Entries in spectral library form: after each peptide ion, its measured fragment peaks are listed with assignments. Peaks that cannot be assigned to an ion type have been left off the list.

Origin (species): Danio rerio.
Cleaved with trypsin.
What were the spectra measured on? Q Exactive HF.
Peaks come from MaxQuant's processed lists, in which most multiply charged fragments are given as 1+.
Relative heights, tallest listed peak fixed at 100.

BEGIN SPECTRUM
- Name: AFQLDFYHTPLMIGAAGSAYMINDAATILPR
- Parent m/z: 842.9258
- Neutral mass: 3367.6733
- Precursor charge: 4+
       m/e I(rel) (%) assignment
   272.173       50.8         y2
   347.174       13.9         b3
   385.255       39.9         y3
   498.341       25.1         y4
   599.388       36.5         y5
   670.423       62.8         y6
   741.459       57.5         y7
   856.477       55.3         y8
   953.496       11.6     y9-NH3
   970.534      100.0         y9
  1083.608       23.3        y10
  1123.525       16.9         b9
  1214.651       13.1        y11
  1333.639       41.2        b11
  1377.701       29.3        y12
  1464.691       18.0        b12
  1634.794       24.8        b14
END SPECTRUM
Confidence: 99%

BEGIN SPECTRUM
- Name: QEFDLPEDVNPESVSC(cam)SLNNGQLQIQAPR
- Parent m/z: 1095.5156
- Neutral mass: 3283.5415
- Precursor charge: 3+
       m/e I(rel) (%) assignment
   227.103       22.1     int PE
   258.109       17.2         b2
   263.105       20.4     int FD
   272.172      100.0         y2
   342.132       21.1    int PED
   343.209       82.0         y3
   471.269       98.0         y4
   503.180       39.2     b4-NH3
   520.203       18.4         b4
   555.243       35.8  int PEDVN
   584.353       97.6         y5
   605.290       10.3         a5
   616.269       10.3     b5-NH3
   633.289       46.5         b5
   712.413       69.0         y6
   825.495       61.5         y7
   953.552       11.2         y8
  1010.569       75.5         y9
  1073.487       21.5         b9
  1169.526       28.6    b10-H2O
  1187.520       55.6        b10
  1582.700       12.2    b14-NH3
  1599.719       17.0        b14
END SPECTRUM
Confidence: 99%